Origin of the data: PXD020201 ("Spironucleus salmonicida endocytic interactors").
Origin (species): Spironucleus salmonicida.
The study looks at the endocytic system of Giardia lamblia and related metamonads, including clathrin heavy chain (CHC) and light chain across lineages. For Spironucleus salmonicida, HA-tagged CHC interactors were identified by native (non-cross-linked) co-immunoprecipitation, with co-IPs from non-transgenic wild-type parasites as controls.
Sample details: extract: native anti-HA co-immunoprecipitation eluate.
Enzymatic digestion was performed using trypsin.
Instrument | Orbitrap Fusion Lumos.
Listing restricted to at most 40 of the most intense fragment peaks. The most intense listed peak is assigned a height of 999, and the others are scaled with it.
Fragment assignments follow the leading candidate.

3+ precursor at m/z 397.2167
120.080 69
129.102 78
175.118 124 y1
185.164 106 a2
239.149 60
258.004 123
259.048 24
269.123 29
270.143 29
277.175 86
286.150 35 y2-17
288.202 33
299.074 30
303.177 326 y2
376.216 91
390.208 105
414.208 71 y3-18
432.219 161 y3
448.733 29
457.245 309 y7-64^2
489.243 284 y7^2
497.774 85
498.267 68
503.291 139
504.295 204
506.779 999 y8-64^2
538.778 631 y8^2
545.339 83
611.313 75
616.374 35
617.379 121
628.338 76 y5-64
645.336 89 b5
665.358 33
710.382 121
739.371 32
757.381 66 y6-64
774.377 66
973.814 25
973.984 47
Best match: IVREM(ox)LEQR (99%)
Modifications: oxidation on M5
Molecular formula: C49H88N16O16S
Calculated monoisotopic mass: 1188.6285 Da
Share of listed intensity explained: 63%
Bond coverage: 6 of 8
From protein: Clathrin heavy chain (SS50377_14164, V6LQ88)
Location: 940-948
Order not fixed by the main ion series: R3-M5